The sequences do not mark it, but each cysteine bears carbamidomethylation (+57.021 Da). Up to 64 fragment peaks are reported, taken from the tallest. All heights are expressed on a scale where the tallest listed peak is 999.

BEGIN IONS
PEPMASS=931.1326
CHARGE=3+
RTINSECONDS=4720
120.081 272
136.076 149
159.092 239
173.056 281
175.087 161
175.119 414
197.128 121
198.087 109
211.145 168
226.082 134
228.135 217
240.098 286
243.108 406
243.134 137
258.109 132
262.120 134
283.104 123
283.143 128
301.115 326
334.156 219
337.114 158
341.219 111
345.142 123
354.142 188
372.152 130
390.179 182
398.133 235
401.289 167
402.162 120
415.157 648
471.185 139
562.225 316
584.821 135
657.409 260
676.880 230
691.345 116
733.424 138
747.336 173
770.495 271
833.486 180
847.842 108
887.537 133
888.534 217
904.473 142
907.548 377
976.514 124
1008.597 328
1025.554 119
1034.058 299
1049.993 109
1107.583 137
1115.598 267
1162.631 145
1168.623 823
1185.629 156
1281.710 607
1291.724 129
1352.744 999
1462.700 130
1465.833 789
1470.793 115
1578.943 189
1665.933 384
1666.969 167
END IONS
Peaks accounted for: 175.119 -> y1, 401.289 -> y3, 657.409 -> y5, 770.495 -> y6, 907.548 -> y7, 1008.597 -> y8, 1168.623 -> y9, 584.821 -> y9(2+), 1281.710 -> y10, 1352.744 -> y11, 676.880 -> y11(2+), 1465.833 -> y12, 733.424 -> y12(2+), 1578.943 -> y13, 1665.933 -> y14, 833.486 -> y14(2+), 1034.058 -> y18(2+), 1115.598 -> y19(2+), 173.056 -> b1, 301.115 -> b2, 415.157 -> b3, 562.225 -> b4, 1025.554 -> y18-17(2+), 283.104 -> b2-18, 398.133 -> b3-17, 240.098 -> QE-18 internal, 243.108 -> QN internal, 258.109 -> QE internal, 262.120 -> NF internal, 345.142 -> SQE internal, 390.179 -> QNF internal, 402.162 -> GSQE internal, 120.081 -> imm F, 136.076 -> imm Y
Best hit: [Carbamyl]-EQNFYGSQESIIALCTHLQQLIR
Estimated confidence: confident
Chemical formula: C121H191N35O39S | Bond coverage: 17 of 22 | Source protein: Damage-control phosphatase ARMT1 (ARMT1, Q9H993) | Position in protein: 145-167 | Species: Homo sapiens | Order taken from the database: G6-E9

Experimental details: Sample species: Homo sapiens. The sample: clinical group: histologically normal; time: adult; material: monocytes; extract: basic reversed-phase peptide fractionation; method: basic reversed-phase fractionation, LTQ Orbitrap Elite; fraction: 05. Proteolysis was carried out with trypsin. Spectra were acquired by HCD fragmentation.